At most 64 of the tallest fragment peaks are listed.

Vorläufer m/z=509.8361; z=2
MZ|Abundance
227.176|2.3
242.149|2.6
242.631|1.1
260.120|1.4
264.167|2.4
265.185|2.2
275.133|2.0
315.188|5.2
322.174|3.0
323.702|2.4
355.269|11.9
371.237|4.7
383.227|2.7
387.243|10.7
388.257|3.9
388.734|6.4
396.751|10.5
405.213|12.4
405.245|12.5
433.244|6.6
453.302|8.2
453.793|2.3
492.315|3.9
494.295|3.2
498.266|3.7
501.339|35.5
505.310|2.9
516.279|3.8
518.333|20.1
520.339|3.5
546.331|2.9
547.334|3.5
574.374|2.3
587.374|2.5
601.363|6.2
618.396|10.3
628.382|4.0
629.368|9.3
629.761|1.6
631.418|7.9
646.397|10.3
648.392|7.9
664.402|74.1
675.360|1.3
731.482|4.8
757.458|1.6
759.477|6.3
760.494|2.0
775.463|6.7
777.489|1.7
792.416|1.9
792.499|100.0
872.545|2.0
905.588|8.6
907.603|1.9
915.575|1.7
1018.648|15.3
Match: LIKYIQIK (almost certain)
Formula: C50H87N11O11
Calculated mass: 1017.6587 Da
Intensity explained: 65%
Bonds covered: 6 of 7
Protein match: Periostin (POSTN, Q15063)
Position in protein: 647-654
Protein's organism: Homo sapiens
Measured neutral mass: 1017.658 Da
Stretches of unproven order: I7-K8
Labelled peaks:
- 227.176: b2
- 242.149: internal IQ
- 355.269: b3
- 371.237: b6-H2O^2
- 388.257: y3
- 396.751: y6^2
- 405.213: internal YIQ
- 453.302: y7^2
- 501.339: y4
- 518.333: b4
- 631.418: b5
- 664.402: y5
- 731.482: a6
- 759.477: b6
- 775.463: y6-NH3
- 792.499: y6
- 905.588: y7

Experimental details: Sample origin: Homo sapiens. Digestion enzyme: trypsin. Instrument used: timsTOF Pro. The peak lists were processed by MaxQuant, which moves fragments of known charge to their 1+ m/z.